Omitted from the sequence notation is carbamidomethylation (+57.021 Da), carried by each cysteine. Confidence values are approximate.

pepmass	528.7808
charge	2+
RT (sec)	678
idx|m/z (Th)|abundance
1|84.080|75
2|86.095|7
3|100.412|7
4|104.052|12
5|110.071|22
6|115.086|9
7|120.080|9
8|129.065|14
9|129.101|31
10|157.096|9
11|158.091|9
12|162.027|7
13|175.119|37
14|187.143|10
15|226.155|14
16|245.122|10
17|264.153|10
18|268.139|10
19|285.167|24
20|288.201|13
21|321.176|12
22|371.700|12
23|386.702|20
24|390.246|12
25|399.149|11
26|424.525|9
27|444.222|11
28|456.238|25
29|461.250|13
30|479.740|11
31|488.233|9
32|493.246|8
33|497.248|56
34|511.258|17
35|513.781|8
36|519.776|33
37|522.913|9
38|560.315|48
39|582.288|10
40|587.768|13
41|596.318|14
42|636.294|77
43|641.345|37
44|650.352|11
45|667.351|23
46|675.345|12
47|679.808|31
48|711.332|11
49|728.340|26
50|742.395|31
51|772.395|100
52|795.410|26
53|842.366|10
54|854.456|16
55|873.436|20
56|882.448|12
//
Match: GARPDVAQSR, probability 99%
Theoretical neutral mass: 1055.5472 Da
Share of listed intensity explained: 43%
Bond coverage: 8 of 9
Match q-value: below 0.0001
Protein: NUP210 Ig-like domain-containing protein (TGME49_297745, S8GJZ6)
Location: 3457-3466
Protein's organism: Toxoplasma gondii
Neutral mass: 1055.547 Da
Marked peaks: b(2)+ (129.065), y(1)-NH3+ (158.091), y(1)+ (175.119), y(2)-NH3+ (245.122), b(3)-NH3+ (268.139), b(3)+ (285.167), y(7)++ (386.702), y(4)-NH3+ (444.222), y(8)-NH3++ (456.238), y(4)+ (461.250), b(5)+ (497.248), p-H2O++ (519.776), y(5)+ (560.315), b(6)+ (596.318), b(7)+ (667.351), y(6)+ (675.345), y(7)+ (772.395), b(8)+ (795.410), b(9)+ (882.448)

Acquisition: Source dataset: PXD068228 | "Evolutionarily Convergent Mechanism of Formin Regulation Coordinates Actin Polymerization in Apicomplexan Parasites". Source species: Toxoplasma gondii ME49. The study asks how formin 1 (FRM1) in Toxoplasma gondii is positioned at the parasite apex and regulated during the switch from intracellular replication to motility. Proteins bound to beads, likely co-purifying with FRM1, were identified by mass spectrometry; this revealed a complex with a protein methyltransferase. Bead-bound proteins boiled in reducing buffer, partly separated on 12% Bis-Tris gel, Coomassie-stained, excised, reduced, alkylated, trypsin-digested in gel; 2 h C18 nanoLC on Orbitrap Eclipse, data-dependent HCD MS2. Proteins were proteolysed with trypsin. The mass spectrometer was Orbitrap Eclipse.